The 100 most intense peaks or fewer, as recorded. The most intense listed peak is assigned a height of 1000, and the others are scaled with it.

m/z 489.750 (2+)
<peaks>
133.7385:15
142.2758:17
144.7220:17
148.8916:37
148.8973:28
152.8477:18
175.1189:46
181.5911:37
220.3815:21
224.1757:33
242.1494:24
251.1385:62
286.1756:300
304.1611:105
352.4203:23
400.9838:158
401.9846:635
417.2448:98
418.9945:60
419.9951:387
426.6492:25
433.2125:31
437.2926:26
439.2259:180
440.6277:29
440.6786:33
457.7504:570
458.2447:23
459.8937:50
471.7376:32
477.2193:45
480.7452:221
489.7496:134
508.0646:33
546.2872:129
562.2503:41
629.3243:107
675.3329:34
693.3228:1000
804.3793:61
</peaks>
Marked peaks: 175.12: y1 +R, 304.16: y2 +E, 417.24: y3 +I, 546.29: y4 +E, 693.32: y5 +M[Oxidation], 439.23: y6(2+) +K[Propionyl], 286.18: b2 +TK[Propionyl], 433.21: b3 +M[Oxidation], 562.25: b4 +E, 675.33: b5 +I, 804.38: b6 +E, 629.32: y5-CH4SO, 457.75: precursor-CH4SO(2+), 480.75: precursor-H2O(2+), 489.75: precursor(2+)
Suggested sequence: TK[Propionyl]M[Oxidation]EIER [0.90]
Calculated monoisotopic mass: 977.4852 Da
Matched intensity: 62%
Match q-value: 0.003
Order taken from the database: none

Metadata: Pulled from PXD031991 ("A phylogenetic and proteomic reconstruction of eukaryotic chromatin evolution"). Sample details: organism: Acanthamoeba castellanii; extract: acid-extracted histones. Peptides were generated by digestion with trypsin. Instrument and fragmentation method: Orbitrap Fusion Lumos, CID.